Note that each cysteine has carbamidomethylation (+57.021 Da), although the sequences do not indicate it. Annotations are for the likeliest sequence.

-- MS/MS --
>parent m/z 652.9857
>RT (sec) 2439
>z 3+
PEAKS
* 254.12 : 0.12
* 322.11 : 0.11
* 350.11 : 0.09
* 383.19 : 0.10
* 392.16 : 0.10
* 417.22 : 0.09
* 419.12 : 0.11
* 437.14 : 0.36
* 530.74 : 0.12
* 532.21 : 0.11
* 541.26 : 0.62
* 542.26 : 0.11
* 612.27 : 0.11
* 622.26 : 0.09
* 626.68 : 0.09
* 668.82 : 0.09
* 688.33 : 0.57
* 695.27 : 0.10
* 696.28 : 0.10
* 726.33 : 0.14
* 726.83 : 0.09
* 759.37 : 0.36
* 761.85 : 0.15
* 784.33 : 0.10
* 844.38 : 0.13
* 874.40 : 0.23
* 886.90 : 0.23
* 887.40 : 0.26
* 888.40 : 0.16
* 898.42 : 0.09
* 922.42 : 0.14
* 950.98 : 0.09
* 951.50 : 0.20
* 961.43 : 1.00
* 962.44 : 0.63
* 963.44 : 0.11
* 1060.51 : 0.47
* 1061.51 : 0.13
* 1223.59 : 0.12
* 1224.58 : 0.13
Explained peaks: y3 +AHR (383.19), y5 +GT (541.26), y6 +F (688.33), y7 +A (759.37), y8 +D (874.40), y9 +S (961.43), y10 +V (1060.51), y10^2 (530.74), y11 +Y (1223.59), y11^2 (612.27), y12^2 +L (668.82), y13^2 +D (726.33), y14^2 +A (761.85), y16^2 +SY (887.40), y17^2 +A (922.42), b3-H2O (254.12), b4-H2O (417.22), y9 M+1 (962.44), y10 M+1 (1061.51)
Sequence: LASYADLYVSDAFGTAHR (near certain, 99%)
Mods: none; Mass error: -1.3 ppm; Explained intensity: 67%; Backbone bonds with an ion: 13 of 17; Protein match: Phosphoglycerate kinase (PGKS, Q66PT2); Neutral mass: 1955.935 Da; Order not shown by the fragments: S3-Y4, G14-T15, A16-R18

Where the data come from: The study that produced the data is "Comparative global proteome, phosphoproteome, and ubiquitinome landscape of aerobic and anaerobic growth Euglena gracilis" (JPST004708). The sample was sourced from Euglena gracilis. The sample: strain: NIES-48; material: cells; treatment: anaerobic (sealed, dark, no shaking, 2 days); medium: nitrogen-free modified Cramer-Myers medium pH 3.5; extract: K-epsilon-GG ubiquitin remnant peptide enrichment; method: timsTOF HT, 60 min gradient, DDA. Digestion enzyme: trypsin. Fragment m/z values are accurate only to about 0.5.